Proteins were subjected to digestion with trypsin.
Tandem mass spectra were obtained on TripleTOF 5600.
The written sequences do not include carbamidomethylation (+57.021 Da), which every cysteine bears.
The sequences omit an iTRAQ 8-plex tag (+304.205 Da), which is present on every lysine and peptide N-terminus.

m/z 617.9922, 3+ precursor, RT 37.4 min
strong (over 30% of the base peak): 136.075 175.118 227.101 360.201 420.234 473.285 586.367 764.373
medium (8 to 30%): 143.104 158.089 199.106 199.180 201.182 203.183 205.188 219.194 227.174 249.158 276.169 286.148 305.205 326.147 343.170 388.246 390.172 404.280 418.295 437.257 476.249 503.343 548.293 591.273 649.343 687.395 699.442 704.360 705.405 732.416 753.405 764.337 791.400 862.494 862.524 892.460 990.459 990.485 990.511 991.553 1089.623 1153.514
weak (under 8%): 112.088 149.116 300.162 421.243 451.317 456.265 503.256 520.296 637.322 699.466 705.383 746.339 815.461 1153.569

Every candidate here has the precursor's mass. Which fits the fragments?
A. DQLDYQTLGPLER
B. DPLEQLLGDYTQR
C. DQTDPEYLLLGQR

Best fit: C
Looking at matched b and y ions, we get 3 for A, 2 for B and 13 for C.

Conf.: very high
Annotated peaks: [(112.088, "imm R-NH3"), (136.075, "imm Y"), (175.118, "y1"), (199.106, "PE-CO internal"), (199.180, "LL-CO internal"), (227.101, "PE internal"), (227.174, "LL internal"), (286.148, "y2-NH3"), (343.170, "y3-NH3"), (360.201, "y3"), (420.234, "b1"), (456.265, "y4-NH3"), (473.285, "y4"), (520.296, "a2"), (548.293, "b2"), (586.367, "y5"), (649.343, "b3"), (699.442, "y6"), (764.373, "b4"), (862.524, "y7"), (990.459, "b6"), (991.553, "y8"), (1153.514, "b7")]